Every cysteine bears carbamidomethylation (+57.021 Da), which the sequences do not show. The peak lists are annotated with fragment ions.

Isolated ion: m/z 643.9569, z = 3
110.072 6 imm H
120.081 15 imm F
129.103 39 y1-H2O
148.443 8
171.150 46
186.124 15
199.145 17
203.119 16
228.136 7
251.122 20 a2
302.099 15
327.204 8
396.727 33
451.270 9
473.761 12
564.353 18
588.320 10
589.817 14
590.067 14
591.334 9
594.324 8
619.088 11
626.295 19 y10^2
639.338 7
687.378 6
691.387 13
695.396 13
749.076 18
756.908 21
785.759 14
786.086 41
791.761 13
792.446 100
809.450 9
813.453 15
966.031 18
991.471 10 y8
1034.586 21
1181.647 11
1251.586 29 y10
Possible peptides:
1. FMDGEVPYGSWFEHTK (prob. 0.60)
2. none of these (prob. 0.40)
Probable co-eluting peptide: VVQGKEPAHLMSLFGGKPMIIYR (4+, m/z 643.61): b2 = 199.145, b3 = 327.204, y3 = 451.270, y4 = 564.353, y5 = 695.396, y6 = 792.446, b8 = 809.450, y9 = 1034.586, y10 = 1181.647

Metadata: Proteolytic enzyme: trypsin. Mass spectrometer: Orbitrap Fusion Lumos. Fragmentation method: HCD.